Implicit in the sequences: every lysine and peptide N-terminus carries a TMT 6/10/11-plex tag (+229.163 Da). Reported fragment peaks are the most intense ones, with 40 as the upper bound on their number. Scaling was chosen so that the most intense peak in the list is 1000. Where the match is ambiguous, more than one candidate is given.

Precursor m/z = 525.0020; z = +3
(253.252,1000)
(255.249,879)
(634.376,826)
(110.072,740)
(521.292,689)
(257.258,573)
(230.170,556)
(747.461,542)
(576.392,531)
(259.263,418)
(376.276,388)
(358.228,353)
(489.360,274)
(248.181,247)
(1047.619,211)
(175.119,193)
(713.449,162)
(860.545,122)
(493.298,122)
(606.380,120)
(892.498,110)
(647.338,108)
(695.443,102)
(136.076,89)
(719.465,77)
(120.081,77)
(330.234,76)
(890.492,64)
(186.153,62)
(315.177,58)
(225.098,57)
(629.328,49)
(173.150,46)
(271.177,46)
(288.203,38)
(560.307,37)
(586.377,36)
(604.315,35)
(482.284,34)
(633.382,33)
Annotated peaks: 110.072 -> Imm-H, 136.076 -> Imm-Y, 225.098 -> internal-HS, 230.170 -> cleaved tag, 330.234 -> a1, 358.228 -> b1, 376.276 -> y1, 489.360 -> y2, 493.298 -> a2, 521.292 -> b2, 576.392 -> y3, 606.380 -> a3, 634.376 -> b3, 695.443 -> y4-H2O, 713.449 -> y4, 719.465 -> a4, 747.461 -> b4, 860.545 -> b5
Sequence: QYLLLHSLK (confidence 0.99)
Modified residues: only the fixed ones; Elemental formula: C69[13C]8H127N15[15N]2O17; Explained intensity: 57%; Cleavages seen: 8 of 8; Protein: Cullin-associated NEDD8-dissociated protein 1 (KIW84_040019, A0A9D4X8W1); Location: 902-910; Protein's organism: Pisum sativum; Precursor neutral mass: 1571.984 Da

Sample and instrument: The sample derives from Lathyrus oleraceus subsp. oleraceus. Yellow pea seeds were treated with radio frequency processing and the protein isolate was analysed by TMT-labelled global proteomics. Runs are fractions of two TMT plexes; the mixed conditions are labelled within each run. Sample conditions: material: seed protein isolate. Digest: trypsin. Acquisition instrument: Q Exactive.